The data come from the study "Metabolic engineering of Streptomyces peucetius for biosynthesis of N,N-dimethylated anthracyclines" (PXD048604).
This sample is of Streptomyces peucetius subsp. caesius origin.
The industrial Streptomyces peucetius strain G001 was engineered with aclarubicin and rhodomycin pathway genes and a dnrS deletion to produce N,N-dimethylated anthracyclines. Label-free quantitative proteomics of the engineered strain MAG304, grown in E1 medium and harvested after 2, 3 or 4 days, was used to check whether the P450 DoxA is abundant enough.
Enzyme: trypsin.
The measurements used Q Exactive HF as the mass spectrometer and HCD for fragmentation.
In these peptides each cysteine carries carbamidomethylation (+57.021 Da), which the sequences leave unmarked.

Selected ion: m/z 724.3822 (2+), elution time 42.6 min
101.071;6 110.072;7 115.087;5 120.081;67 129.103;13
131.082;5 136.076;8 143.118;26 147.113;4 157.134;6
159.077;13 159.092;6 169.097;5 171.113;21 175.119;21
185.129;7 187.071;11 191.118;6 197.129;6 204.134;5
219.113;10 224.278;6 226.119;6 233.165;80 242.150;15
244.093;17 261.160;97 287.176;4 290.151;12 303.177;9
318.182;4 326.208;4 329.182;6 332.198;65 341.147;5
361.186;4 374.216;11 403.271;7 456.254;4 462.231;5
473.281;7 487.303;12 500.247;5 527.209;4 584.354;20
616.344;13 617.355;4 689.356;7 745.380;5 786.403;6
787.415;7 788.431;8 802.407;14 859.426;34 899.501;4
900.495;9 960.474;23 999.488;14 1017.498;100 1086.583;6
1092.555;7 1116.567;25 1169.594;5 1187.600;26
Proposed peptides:
1. FLAVGTGGEELAGAR, 99%
Modifications: none | Precursor mass error: +2.2 ppm | Backbone bonds with an ion: 12 of 14 | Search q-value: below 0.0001 | Precursor neutral mass: 1446.750 Da | Order not fixed by the main ion series: F1-L2, G13-A14
Peak assignments:
y1 +R: 175.12
y3 +GA: 303.18
y4 +A: 374.22
y5 +L: 487.30
y6 +E: 616.34
y7 +E: 745.38
y8 +G: 802.41
y9 +G: 859.43
y10 +T: 960.47
y11 +G: 1017.50
y12 +V: 1116.57
y13 +A: 1187.60
b2 +FL: 261.16
b3 +A: 332.20
y11-H2O: 999.49
y11-H2O²⁺: 500.25
y13-H2O: 1169.59
a2: 233.17
int. GT-CO: 131.08
int. AV-CO: 143.12
int. LA-CO: 157.13
int. GT: 159.08
int. AV: 171.11
int. LA: 185.13
int. GE: 187.07
int. LAG: 242.15
int. GGE: 244.09
int. AVGT: 329.18
imm. F: 120.08